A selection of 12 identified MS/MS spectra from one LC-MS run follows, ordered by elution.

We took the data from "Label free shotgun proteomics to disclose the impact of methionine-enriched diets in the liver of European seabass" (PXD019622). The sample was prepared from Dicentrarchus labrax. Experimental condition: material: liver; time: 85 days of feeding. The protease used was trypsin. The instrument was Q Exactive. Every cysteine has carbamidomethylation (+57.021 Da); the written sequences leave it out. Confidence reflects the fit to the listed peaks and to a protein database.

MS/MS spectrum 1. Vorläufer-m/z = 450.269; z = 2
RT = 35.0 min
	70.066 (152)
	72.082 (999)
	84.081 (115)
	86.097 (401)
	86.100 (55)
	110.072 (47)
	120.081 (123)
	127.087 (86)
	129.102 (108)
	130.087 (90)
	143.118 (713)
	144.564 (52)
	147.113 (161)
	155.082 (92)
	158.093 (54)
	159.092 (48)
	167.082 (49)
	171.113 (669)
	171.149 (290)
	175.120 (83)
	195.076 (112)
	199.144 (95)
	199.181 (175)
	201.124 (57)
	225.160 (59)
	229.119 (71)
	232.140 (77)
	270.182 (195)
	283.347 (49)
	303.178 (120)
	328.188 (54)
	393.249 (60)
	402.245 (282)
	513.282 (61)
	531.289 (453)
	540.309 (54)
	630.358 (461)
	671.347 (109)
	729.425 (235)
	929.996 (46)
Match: AVVVEVAGR
Assignment confidence: 0.99
Close rivals: none close
Ions assigned:
72.082  imm. V
143.118  a2
158.093  y1-NH3
171.113  b2
171.149  internal-VV-CO
175.120  y1
199.144  internal-VV
201.124  internal-VE-CO
229.119  internal-VE
232.140  y2
270.182  b3
303.178  y3
328.188  internal-VVE
402.245  y4
513.282  y5-H2O
531.289  y5
630.358  y6
729.425  y7

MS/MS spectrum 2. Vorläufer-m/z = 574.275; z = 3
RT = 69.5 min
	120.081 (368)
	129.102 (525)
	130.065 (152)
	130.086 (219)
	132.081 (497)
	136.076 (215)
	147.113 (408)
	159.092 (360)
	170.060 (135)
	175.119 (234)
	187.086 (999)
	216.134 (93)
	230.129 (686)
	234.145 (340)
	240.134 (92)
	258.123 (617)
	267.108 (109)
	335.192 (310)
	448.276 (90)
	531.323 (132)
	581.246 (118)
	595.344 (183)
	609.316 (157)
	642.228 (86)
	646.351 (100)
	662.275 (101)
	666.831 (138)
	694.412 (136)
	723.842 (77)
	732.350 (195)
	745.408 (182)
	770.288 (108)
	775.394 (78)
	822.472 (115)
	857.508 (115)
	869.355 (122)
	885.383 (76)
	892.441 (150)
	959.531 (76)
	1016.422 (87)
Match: AWMDGSNHQVFLTSK
Assignment confidence: 0.99
Close rivals: none close
Ions assigned:
120.081  imm. F
129.102  y1-H2O
130.086  y1-NH3
147.113  y1
216.134  y2-H2O
230.129  a2
234.145  y2
258.123  b2
335.192  y3
448.276  y4
595.344  y5
609.316  y11²⁺
666.831  y12²⁺
694.412  y6
723.842  y13-NH3²⁺
732.350  y13²⁺
822.472  y7
959.531  y8

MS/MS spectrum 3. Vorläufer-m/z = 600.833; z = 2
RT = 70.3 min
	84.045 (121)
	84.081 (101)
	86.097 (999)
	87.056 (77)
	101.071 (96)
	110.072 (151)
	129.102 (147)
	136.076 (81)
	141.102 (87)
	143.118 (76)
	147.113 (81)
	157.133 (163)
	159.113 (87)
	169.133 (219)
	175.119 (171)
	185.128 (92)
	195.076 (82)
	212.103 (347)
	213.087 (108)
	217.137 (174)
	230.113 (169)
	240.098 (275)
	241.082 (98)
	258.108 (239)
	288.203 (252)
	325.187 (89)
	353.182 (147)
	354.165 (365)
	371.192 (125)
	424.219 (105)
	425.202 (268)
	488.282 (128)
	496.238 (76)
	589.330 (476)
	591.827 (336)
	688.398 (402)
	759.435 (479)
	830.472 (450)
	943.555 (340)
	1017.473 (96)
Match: QELAAVTAELR
Assignment confidence: 0.99
Close rivals: none close
Ions assigned:
84.045  imm. E-H2O
86.097  imm. L/I
101.071  a1
157.133  internal-LA-CO
175.119  y1
185.128  internal-LA
230.113  a2
240.098  b2-H2O
241.082  b2-NH3
258.108  b2
288.203  y2
353.182  b3-H2O
354.165  b3-NH3
371.192  b3
424.219  b4-H2O
425.202  b4-NH3
488.282  y4
496.238  b5-NH3
589.330  y5
591.827  precursor-H2O²⁺
688.398  y6
759.435  y7
830.472  y8
943.555  y9

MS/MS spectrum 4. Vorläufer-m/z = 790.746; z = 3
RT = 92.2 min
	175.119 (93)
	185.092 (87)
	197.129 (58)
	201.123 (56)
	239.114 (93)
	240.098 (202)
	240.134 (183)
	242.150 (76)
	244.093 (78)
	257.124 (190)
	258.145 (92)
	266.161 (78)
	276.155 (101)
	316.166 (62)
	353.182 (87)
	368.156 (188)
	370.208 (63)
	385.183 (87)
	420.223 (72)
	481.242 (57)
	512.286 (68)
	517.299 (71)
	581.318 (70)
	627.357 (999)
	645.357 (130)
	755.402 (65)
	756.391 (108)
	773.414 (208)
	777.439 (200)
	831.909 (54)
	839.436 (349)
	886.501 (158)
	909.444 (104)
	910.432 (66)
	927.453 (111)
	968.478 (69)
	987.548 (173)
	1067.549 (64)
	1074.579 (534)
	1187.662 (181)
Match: EKENQGLQQQLSTLQQQIEK
Assignment confidence: 0.99
Close rivals: none close
Ions assigned:
185.092  b3-H2O²⁺
201.123  internal-LS
240.134  b2-H2O
242.150  internal-LQ
244.093  internal-EN
257.124  internal-QQ
258.145  b2
276.155  y2
370.208  internal-LQQ
385.183  internal-QQQ
517.299  y4
645.357  y5
755.402  y6-H2O
756.391  y6-NH3
773.414  y6
886.501  y7
909.444  b8-H2O
910.432  b8-NH3
927.453  b8
987.548  y8
1074.579  y9
1187.662  y10
Probable co-eluting peptide: HKPFAPVPCGNLTENWNEVEPDPNQLR/4 at m/z 790.38, with y1 175.119, b2 266.161, b5 581.318, y5 627.357, b7 777.439, y7 839.436, y8 968.478, y9 1067.549

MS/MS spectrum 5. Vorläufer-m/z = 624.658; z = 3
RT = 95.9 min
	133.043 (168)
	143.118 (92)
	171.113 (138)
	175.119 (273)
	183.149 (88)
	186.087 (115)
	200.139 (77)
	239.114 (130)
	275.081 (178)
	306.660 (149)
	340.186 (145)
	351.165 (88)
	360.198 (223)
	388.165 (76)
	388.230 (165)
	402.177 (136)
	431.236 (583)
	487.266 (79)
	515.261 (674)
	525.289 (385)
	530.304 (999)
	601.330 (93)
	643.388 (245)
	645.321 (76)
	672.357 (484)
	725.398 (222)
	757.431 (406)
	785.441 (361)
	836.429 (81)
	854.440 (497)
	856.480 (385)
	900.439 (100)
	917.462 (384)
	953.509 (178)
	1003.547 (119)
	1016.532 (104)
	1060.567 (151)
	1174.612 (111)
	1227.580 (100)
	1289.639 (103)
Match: LGQNGLDNGFALFHNVR
Assignment confidence: 0.99
Close rivals: none close
Ions assigned:
143.118  a2
171.113  b2
175.119  y1
388.230  y3
525.289  y4
645.321  y11²⁺
672.357  y5
785.441  y6
856.480  y7
1003.547  y8
1060.567  y9
1174.612  y10
1289.639  y11

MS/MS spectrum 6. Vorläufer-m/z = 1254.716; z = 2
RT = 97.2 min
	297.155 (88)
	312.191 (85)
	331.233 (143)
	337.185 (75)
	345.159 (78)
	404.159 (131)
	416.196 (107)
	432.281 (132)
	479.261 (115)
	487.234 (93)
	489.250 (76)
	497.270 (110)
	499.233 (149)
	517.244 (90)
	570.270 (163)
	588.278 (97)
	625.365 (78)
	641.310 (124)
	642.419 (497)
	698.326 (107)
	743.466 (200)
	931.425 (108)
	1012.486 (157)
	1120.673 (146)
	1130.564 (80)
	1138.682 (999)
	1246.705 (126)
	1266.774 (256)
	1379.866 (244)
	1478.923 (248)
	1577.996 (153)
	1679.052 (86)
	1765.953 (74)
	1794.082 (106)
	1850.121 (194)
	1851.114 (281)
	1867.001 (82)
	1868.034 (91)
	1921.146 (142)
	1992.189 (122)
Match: TAACLAAGNTVVLKPAQVTPLTALK
Assignment confidence: 0.99
Close rivals: none close
Ions assigned:
297.155  internal-PAQ
312.191  internal-TPL
331.233  y3
345.159  internal-ACL
404.159  b4
416.196  internal-AACL
432.281  y4
489.250  a5
497.270  internal-PAQVT
499.233  b5-H2O
517.244  b5
570.270  b6-H2O
588.278  b6
641.310  b7-H2O
642.419  y6
698.326  b8-H2O
743.466  y7
931.425  b10
1012.486  b11-H2O
1120.673  y11-H2O
1138.682  y11
1266.774  y12
1379.866  y13
1478.923  y14
1577.996  y15
1679.052  y16
1765.953  b18
1850.121  y18
1851.114  y18 iso1
1867.001  b19
1921.146  y19
1992.189  y20

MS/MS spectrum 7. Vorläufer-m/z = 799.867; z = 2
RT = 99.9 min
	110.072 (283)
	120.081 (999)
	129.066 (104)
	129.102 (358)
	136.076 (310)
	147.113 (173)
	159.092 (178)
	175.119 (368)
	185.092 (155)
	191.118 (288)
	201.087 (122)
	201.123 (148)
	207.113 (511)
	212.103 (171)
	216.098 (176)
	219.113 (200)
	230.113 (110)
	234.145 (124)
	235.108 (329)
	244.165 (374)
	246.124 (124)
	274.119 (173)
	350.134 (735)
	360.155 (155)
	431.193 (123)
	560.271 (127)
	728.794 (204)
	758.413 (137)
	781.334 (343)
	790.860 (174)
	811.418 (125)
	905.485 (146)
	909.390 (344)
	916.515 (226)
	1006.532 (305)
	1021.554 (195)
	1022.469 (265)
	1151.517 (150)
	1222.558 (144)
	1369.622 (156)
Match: QTFAELQSCLMDR
Assignment confidence: 0.99
Close rivals: none close
Ions assigned:
120.081  imm. F
175.119  y1
212.103  b2-H2O
230.113  b2
360.155  b3-NH3
431.193  b4-NH3
781.334  y6
790.860  precursor-H2O²⁺
909.390  y7
1022.469  y8
1151.517  y9
1222.558  y10
1369.622  y11

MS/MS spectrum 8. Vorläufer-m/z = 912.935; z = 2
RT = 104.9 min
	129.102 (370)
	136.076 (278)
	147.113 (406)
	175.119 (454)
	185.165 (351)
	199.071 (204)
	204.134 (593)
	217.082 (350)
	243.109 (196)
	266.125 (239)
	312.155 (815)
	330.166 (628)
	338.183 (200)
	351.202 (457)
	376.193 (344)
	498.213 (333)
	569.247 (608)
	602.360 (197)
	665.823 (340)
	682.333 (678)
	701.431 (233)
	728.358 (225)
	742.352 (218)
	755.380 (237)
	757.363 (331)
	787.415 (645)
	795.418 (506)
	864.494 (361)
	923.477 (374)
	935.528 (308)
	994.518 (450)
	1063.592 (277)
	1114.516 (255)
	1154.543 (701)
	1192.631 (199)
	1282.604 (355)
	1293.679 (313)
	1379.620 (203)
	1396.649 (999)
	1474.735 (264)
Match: DTLVNQCAQILACYR
Assignment confidence: 0.90
Close rivals: none close
Ions assigned:
136.076  imm. Y
175.119  y1
199.071  b2-H2O
217.082  b2
243.109  internal-NQ
312.155  b3-H2O
330.166  b3
338.183  y2
498.213  y3
569.247  y4
682.333  y5
795.418  y6
923.477  y7
994.518  y8
1154.543  y9
1282.604  y10
1379.620  y11-NH3
1396.649  y11

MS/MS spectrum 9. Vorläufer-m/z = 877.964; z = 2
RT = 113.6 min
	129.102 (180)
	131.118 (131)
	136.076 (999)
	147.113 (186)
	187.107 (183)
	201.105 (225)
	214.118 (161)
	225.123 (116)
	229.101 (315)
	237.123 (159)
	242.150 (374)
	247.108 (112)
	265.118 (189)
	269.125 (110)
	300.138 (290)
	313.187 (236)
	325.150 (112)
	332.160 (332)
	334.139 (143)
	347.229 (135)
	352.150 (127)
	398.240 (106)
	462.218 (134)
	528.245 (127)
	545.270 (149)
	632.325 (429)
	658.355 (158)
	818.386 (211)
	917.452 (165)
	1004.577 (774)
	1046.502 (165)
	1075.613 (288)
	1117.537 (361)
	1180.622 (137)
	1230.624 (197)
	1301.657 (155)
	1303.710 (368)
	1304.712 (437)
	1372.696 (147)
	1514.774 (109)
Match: VSYTPMAPGNYLISIK with an M+1 precursor
Assignment confidence: 0.90
Close rivals: none close
Ions assigned:
129.102  y1-H2O
136.076  imm. Y
147.113  y1
187.107  b2
269.125  internal-PGN
300.138  internal-PMA
332.160  b3-H2O
334.139  internal-SYT-H2O
347.229  y3
352.150  internal-SYT
545.270  internal-PGNYL
658.355  internal-PGNYLI
1004.577  y9
1075.613  y10
1303.710  y12
1304.712  y12 iso1

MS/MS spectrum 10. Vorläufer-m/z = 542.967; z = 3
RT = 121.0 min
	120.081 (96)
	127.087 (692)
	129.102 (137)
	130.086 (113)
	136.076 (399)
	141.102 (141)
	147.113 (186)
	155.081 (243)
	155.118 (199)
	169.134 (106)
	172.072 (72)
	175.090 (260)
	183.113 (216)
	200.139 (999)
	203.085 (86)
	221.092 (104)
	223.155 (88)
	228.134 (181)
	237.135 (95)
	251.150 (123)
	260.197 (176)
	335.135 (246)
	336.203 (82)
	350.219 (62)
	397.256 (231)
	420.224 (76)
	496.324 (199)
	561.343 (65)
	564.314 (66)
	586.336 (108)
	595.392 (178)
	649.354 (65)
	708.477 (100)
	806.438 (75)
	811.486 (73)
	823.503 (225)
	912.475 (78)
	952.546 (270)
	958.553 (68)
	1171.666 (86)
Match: AMGPVGGVFHLAMVLK
Assignment confidence: 0.90
Close rivals: none close
Ions assigned:
120.081  imm. F
129.102  y1-H2O
130.086  y1-NH3
147.113  y1
175.090  a2
203.085  b2
260.197  y2
561.343  y5
586.336  y11²⁺
811.486  y7
958.553  y8
1171.666  y11

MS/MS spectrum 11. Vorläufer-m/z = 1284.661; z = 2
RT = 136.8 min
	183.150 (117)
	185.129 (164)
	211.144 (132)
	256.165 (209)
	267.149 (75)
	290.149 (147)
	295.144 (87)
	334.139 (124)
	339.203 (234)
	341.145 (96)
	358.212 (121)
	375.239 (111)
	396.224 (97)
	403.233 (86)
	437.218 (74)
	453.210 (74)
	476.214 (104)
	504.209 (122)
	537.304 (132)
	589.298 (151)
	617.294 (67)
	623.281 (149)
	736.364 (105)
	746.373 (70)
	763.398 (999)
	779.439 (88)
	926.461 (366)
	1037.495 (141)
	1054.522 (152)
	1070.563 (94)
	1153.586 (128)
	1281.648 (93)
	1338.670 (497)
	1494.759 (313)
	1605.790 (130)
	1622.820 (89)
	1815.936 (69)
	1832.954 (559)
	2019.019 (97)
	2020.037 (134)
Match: IAAFFGEPIQGVGGAVQYPENYLK
Assignment confidence: 0.99
Close rivals: none close
Ions assigned:
183.150  internal-PI-CO
185.129  b2
211.144  internal-PI
256.165  b3
267.149  internal-FF-CO
290.149  internal-AAF
295.144  internal-FF
334.139  internal-FGE
339.203  internal-PIQ
341.145  internal-PEN
375.239  a4
396.224  internal-PIQG
403.233  b4
437.218  internal-AAFF
504.209  internal-YPEN
537.304  y4
617.294  internal-PENYL
736.364  b7
746.373  y6-NH3
763.398  y6
926.461  y7
1037.495  y8-NH3
1054.522  y8
1153.586  y9
1281.648  y11
1338.670  y12
1494.759  y14
1605.790  y15-NH3
1622.820  y15
1815.936  y17-NH3
1832.954  y17
2019.019  y19
2020.037  y19 iso1

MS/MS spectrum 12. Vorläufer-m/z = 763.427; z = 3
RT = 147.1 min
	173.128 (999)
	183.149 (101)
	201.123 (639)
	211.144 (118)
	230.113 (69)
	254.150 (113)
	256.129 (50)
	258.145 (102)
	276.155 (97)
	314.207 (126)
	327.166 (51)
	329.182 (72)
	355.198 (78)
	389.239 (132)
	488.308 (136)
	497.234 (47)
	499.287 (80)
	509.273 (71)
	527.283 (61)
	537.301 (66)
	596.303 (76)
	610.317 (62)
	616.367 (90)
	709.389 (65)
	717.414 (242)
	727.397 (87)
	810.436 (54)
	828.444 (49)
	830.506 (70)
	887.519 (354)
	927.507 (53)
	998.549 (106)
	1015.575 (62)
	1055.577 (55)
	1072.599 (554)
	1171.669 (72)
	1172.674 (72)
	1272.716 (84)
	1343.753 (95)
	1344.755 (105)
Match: SILSTATATVATVGQGLTQVIEK
Assignment confidence: 0.99
Close rivals: none close
Ions assigned:
173.128  a2
201.123  b2
230.113  internal-TQ
258.145  y2-H2O
276.155  y2
314.207  b3
329.182  internal-TQV
389.239  y3
488.308  y4
499.287  y9-H2O²⁺
616.367  y5
717.414  y6
727.397  b8-H2O
828.444  b9-H2O
830.506  y7
887.519  y8
927.507  b10-H2O
998.549  b11-H2O
1015.575  y9
1055.577  y10-NH3
1072.599  y10
1171.669  y11
1172.674  y11 iso1
1272.716  y12
1343.753  y13
1344.755  y13 iso1